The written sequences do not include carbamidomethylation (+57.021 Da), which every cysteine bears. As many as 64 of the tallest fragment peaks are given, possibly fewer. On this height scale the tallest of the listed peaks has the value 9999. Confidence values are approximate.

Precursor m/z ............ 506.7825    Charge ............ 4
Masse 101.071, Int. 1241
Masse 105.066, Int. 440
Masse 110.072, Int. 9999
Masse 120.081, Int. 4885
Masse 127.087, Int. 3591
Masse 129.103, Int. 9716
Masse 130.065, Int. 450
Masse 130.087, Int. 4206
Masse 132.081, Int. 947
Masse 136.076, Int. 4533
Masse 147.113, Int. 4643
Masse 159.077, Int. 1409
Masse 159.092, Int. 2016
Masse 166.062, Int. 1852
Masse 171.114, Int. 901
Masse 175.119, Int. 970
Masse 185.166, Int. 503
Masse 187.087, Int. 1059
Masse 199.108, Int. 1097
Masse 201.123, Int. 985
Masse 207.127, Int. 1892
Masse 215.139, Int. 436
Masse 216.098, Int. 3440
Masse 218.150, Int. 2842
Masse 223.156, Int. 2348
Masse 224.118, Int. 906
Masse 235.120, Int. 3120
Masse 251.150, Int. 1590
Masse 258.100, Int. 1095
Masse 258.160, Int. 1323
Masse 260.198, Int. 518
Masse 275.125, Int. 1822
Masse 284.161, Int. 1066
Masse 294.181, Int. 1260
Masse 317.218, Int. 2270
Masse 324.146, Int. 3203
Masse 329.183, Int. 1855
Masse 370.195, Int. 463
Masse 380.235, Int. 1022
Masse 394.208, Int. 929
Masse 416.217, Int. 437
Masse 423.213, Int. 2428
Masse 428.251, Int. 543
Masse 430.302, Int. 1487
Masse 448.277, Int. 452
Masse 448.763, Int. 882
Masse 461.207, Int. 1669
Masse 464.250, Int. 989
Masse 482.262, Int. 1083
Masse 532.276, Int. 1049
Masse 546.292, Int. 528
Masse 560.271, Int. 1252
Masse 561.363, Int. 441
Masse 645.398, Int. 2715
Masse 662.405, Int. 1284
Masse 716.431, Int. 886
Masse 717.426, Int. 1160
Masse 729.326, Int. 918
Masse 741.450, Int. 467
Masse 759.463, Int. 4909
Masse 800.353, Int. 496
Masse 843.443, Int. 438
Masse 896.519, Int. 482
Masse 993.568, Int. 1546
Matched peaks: 147.113 [y1 +K]; 260.198 [y2 +I]; 448.277 [y4 +ST]; 561.363 [y5 +L]; 662.405 [y6 +T]; 759.463 [y7 +P]; 380.235 [y7++]; 896.519 [y8 +H]; 448.763 [y8++]; 993.568 [y9 +P]; 423.213 [b3 +VWH]; 560.271 [b4 +H]; 416.217 [b7++ +ISA]; 129.103 [y1-H2O]; 130.087 [y1-NH3]; 741.450 [y7-H2O]; 258.160 [a2]; 532.276 [a4]; 461.207 [internal WHH]; 110.072 [imm. H]; 159.092 [imm. W]
Best candidate: VWHHISAVTPHPTLSTIK (0.99)
Modifications: none; Theoretical neutral mass: 2023.1003 Da; Intensity explained: 43%; Backbone bonds with an ion: 11 of 17; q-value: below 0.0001; Protein match: Large ribosomal subunit protein uL13m (mrpl23, Q7SBV6); Protein positions: 15-32; Protein's organism: Neurospora crassa; Order not shown by the fragments: V1-H3, I5-A7, V8-T9, S15-T16

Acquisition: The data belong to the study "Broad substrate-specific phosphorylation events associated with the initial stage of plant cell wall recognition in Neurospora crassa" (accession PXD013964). The sample comes from Neurospora crassa. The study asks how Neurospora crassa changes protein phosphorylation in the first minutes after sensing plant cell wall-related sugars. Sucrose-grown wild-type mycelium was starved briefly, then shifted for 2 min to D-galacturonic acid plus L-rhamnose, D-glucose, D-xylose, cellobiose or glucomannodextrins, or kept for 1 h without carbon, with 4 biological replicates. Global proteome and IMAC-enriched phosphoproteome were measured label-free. Proteolysis was carried out with trypsin. Mass spectrometer: Q Exactive.